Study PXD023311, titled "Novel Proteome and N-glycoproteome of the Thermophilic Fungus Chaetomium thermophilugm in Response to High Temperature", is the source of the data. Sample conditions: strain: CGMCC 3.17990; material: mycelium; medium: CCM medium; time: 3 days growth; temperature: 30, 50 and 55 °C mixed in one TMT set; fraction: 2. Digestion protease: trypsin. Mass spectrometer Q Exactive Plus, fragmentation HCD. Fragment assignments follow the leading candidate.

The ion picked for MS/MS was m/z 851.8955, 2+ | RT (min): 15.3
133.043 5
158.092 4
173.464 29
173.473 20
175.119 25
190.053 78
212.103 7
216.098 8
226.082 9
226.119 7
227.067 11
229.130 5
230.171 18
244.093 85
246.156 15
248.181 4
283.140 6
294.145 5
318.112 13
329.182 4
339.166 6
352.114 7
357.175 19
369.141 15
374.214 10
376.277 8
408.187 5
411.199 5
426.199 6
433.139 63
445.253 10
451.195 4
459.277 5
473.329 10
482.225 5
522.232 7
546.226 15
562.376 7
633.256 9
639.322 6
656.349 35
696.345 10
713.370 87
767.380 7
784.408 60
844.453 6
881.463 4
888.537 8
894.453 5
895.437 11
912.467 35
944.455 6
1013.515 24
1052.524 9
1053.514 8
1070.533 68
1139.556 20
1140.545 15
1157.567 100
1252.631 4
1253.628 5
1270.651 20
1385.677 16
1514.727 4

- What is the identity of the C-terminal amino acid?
  Arginine (R).

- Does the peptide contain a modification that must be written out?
  Yes, list acetylation on the N-terminus and oxidation on M1.

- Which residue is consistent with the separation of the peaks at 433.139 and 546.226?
  The gap amounts to 113.087; the matching residue is leucine or isoleucine (L/I) at residue mass 113.084.

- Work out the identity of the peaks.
  175.119 y1 +R, 246.156 y2 +A, 374.214 y3 +Q, 445.253 y4 +A, 656.349 y6 +PN, 713.370 y7 +G, 784.408 y8 +A, 912.467 y9 +Q, 1013.515 y10 +T, 1070.533 y11 +G, 1157.567 y12 +S, 1270.651 y13 +L, 1385.677 y14 +D, 190.053 b1 +[Acetyl]-M[Oxidation], 318.112 b2 +Q, 433.139 b3 +D, 546.226 b4 +L, 633.256 b5 +S, 158.092 y1-NH3, 229.130 y2-NH3, 639.322 y6-NH3, 696.345 y7-NH3, 767.380 y8-NH3, 895.437 y9-NH3, 1052.524 y11-H2O, 1053.514 y11-NH3, 1139.556 y12-H2O, 1140.545 y12-NH3, 1252.631 y13-H2O, 1253.628 y13-NH3, 369.141 b3-CH4SO, 482.225 b4-CH4SO, 212.103 internal PN, 216.098 internal QD-CO, 226.119 internal AGP, 244.093 internal QD, 283.140 internal PNA, 357.175 internal QDL, 411.199 internal PNAQ

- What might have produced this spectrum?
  {"[Acetyl]-M[Oxidation]QDLSGTQAGPNAQAR": "99%"}

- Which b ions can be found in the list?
  b1, b2, b3, b4 and b5.

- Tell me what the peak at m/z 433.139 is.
  Peak m/z 433.139 -> b3: the first 3 residues (MQD), charge 1+.